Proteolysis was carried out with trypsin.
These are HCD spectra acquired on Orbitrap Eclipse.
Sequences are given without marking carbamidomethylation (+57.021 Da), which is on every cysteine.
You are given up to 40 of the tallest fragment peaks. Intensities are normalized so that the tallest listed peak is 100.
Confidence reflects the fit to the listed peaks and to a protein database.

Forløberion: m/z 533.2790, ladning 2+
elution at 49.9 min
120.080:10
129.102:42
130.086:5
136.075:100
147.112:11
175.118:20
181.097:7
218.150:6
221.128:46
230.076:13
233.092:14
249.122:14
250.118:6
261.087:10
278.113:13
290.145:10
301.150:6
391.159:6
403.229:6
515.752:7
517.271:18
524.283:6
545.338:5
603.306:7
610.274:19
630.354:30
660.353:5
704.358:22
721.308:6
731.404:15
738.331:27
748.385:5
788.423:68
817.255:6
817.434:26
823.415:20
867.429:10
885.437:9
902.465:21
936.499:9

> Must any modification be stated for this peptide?
Nope.

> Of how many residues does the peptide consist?
9 residues.

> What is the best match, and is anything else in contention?
ELYDIDVAK, probability 90%; or TFLTNDQVK, probability 5%
More than one sequence is compatible with the scan.

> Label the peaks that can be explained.
y1: 147.112
y2: 218.150
y6: 660.353
y7: 823.415
y8: 936.499
y1-H2O: 129.102
y1-NH3: 130.086
immonium Y: 136.075
Likely also present: YNGTLNLDR/2 at m/z 533.26, with y1 175.118, b2 278.113, y2 290.145, y3 403.229, y4 517.271, y5 630.354, y6 731.404, y7 788.423, y8 902.465